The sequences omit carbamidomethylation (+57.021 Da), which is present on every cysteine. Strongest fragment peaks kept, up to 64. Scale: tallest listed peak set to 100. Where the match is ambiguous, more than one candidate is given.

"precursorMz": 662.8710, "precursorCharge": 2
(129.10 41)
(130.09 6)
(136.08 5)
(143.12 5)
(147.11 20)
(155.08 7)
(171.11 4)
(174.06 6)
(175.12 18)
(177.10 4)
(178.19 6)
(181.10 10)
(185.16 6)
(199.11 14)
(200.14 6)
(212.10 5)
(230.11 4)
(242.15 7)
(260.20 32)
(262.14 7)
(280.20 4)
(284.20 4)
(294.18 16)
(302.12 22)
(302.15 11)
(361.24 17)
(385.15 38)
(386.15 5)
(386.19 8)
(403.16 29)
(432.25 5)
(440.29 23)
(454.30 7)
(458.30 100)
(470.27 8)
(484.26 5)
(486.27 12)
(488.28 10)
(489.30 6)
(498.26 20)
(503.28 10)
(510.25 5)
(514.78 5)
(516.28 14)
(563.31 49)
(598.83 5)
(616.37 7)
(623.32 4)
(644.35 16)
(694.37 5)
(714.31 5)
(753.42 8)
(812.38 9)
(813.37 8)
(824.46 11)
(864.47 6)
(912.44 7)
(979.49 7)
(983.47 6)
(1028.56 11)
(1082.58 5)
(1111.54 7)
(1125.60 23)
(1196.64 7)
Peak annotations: 147.11 y1 +K | 262.14 y2 +D | 432.25 y4 +GL | 503.28 y5 +A | 616.37 y6 +L | 753.42 y7 +H | 824.46 y8 +A | 486.27 y9²⁺ +F | 1028.56 y10 +G | 514.78 y10²⁺ | 1125.60 y11 +P | 563.31 y11²⁺ | 1196.64 y12 +A | 598.83 y12²⁺ | 200.14 b2 +KA | 129.10 y1-H2O | 130.09 y1-NH3 | 242.15 LAG internal | 302.15 PGF internal | 510.25 PGFAH internal | 623.32 PGFAHL internal
Leading candidate: KAPGFAHLAGLDK
Posterior probability: 0.99
Mods: none | Calculated mass: 1323.7299 Da | Explained intensity: 32% | Bonds covered: 11 of 12 | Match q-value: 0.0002 | Taxon: Homo sapiens | Measured neutral mass: 1323.727 Da | Specificity: one end was not made by the enzyme | Residues the ladder does not order: G10-L11

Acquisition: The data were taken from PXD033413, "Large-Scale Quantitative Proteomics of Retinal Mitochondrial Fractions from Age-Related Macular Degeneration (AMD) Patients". Derived from Homo sapiens. Experimental condition: material: retinal pigment epithelium, organelle-enriched fraction; clinical group: early AMD (Minnesota Grading System stage 2). Protein digestion was performed with trypsin. The instrument was Orbitrap Fusion Lumos.